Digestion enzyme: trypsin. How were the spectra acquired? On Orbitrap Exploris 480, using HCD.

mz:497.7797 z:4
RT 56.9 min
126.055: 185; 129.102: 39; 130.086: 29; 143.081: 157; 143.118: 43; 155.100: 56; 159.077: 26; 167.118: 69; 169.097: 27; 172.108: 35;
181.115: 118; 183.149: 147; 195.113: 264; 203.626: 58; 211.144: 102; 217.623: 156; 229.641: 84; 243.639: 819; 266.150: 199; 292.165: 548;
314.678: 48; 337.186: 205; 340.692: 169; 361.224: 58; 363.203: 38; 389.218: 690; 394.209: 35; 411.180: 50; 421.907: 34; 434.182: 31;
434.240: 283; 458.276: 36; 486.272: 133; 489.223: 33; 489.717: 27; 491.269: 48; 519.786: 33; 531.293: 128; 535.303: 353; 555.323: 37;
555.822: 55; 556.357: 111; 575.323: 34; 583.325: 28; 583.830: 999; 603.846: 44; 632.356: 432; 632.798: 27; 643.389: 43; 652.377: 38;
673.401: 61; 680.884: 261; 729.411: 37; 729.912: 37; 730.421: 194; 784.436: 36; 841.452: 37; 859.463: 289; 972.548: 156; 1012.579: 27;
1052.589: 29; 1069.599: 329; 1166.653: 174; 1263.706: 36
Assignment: no confident match